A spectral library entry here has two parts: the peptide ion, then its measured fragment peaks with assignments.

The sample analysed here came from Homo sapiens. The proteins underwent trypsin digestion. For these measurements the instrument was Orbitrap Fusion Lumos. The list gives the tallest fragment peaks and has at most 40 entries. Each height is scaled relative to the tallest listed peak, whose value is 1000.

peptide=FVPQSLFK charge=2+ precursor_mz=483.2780
110.072   137
120.081   1000 = Imm-F
129.103   209 = y1-H2O+
130.087   124 = y1-NH3+
136.076   182
147.113   154 = y1+
159.092   39
175.120   35
199.181   113
219.150   540 = a2+
225.099   101
226.120   91 = int. PQ
227.176   43
246.621   48
247.145   79 = b2+
248.162   68
249.161   60
260.617   39
277.120   45
294.182   40 = y2+
295.143   42 = int. PQS-H2O
296.137   38
313.152   84 = int. PQS
334.151   37
360.209   281 = y6++
408.225   54
424.188   42
426.236   70 = int. PQSL
472.208   63
492.231   38
494.299   104 = y4+
520.228   75
545.312   42
573.306   36 = int. PQSLF
622.358   53 = y5+
637.357   37
667.334   42
719.412   460 = y6+
739.411   66
784.423   51
Match confidence: 99%

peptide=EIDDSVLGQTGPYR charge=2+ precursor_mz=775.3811
110.072   170
116.071   123
120.081   322
129.103   903
130.087   125
136.076   498 = Imm-Y
147.113   310
159.092   145
169.134   135
175.120   551 = y1+
185.128   141
187.073   128
187.108   143 = int. SV
197.130   203
201.124   133
211.608   582
215.139   494 = a2+
241.193   124
243.134   187 = b2+
272.171   252
300.084   134
302.874   149
330.144   149
348.157   165
367.200   159
389.182   174
461.245   139
492.258   136 = y4+
542.213   182 = b5-H2O+
593.299   140 = y5+
743.370   157
747.474   211
757.409   133
778.387   1000 = y7+
891.472   877 = y8+
990.523   140 = y9+
1054.546   133
1108.481   130
1277.627   193
1307.617   263 = y12+
Match confidence: 99%

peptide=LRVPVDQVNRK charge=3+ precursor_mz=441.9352
110.072   1000
120.081   403
129.103   534 = y1-H2O+
130.087   284 = y1-NH3+
136.076   189
147.113   380 = y1+
175.120   219
191.118   83
199.181   78
201.124   107
215.140   79
219.664   122
233.662   88 = b4++
246.182   71
257.140   89
270.194   76 = b2+
285.136   125
314.184   101 = y5-NH3++
363.699   139
369.262   389 = b3+
400.162   78
417.259   192 = y3+
467.714   98
476.718   122
485.233   148
516.330   157 = y4+
537.390   70 = a5+
540.749   146
542.206   78
565.386   125 = b5+
582.271   106
589.334   231
594.803   69
600.273   119
627.362   111 = y5-NH3+
644.388   85 = y5+
680.411   240 = b6+
735.374   75
759.413   151 = y6+
808.471   66 = b7+
Match confidence: 99%